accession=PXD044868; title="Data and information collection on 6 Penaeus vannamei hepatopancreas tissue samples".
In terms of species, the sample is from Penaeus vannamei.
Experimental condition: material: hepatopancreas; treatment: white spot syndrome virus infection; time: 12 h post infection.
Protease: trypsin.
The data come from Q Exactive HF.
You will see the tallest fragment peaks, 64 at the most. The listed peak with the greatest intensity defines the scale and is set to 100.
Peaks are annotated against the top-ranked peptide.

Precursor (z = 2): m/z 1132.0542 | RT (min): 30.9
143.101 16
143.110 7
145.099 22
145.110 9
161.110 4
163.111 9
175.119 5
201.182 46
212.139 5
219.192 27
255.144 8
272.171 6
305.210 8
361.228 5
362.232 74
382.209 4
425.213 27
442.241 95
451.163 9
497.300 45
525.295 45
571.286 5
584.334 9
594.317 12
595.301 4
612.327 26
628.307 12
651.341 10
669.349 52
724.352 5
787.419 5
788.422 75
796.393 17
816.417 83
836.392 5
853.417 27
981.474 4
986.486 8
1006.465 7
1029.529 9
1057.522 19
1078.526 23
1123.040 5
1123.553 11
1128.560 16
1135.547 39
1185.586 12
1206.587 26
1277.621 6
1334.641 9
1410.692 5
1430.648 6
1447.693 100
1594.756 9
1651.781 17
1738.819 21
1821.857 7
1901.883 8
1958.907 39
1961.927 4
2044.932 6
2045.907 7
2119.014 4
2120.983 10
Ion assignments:
ion	m/z
y1	175.119
y2-NH3	255.144
y2	272.171
whole tag	305.210
b1	362.232
y4-NH3	425.213
y4	442.241
a2	497.300
b2	525.295
y5	571.286
a3	584.334
b3-H2O	594.317
b3	612.327
y6	628.307
b4-H2O	651.341
b4	669.349
y16²⁺	724.352
a5	788.422
y8	796.393
b5	816.417
y9-NH3	836.392
y9	853.417
y10	981.474
b7	986.486
a8	1029.529
b8	1057.522
y11	1078.526
prec-H2O²⁺	1123.040
b9	1128.560
y12	1135.547
b10	1185.586
y13	1206.587
y14	1277.621
y15	1334.641
b12	1410.692
y16	1447.693
y17	1594.756
y18	1651.781
y19	1738.819
b17	1821.857
y20	1901.883
First choice: (itraq8)-GYSGFP(ox)GAAGPQGPAGEP(ox)GPR
Certainty: medium
Measured neutral mass: 2262.094 Da